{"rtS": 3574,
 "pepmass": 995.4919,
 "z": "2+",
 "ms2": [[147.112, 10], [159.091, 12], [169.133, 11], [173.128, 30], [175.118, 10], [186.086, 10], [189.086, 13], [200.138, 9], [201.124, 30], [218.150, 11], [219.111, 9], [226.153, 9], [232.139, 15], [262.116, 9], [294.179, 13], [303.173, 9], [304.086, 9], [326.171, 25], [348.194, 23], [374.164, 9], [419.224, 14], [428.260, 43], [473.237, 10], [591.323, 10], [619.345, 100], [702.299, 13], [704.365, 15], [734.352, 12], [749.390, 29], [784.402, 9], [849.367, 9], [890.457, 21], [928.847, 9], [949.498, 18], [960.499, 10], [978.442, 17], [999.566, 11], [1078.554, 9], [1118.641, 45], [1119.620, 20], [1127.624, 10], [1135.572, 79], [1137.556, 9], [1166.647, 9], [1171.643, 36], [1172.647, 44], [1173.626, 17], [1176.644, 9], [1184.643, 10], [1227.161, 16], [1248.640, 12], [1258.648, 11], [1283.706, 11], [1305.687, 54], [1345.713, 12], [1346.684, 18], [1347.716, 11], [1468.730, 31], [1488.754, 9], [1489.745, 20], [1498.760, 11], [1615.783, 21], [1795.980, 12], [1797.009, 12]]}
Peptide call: STGQFYGIGESIGTYPVGR isolated at M+1 - 0.90
Calculated monoisotopic mass: 1987.9640 Da
Intensity explained: 30%
Observed mass: 1988.969 Da (M+1 peak)
Order taken from the database: S1-T2, G3-Q4, S11-I12, G13-T14, P16-V17
Peak identities: [(1135.572, "y11"), (1305.687, "y13"), (428.260, "y4"), (1468.730, "y14"), (749.390, "y7"), (1615.783, "y15"), (949.498, "y9"), (232.139, "y2"), (189.086, "b2"), (1248.640, "y12"), (175.118, "y1"), (591.323, "y5"), (374.164, "b4"), (1078.554, "y10")]

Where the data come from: The sample is from Maribacter sp. MAR_2009_72. Recorded for this sample: strain: MAR_2009_72 (DSM 29384); material: cells; medium: HaHa_100V with 0.3 g/L casamino acids; treatment: galactose; dose: 2 g/L; time: harvest at OD600 0.25. The proteins underwent trypsin digestion. Data were collected with HCD fragmentation on Q Exactive HF.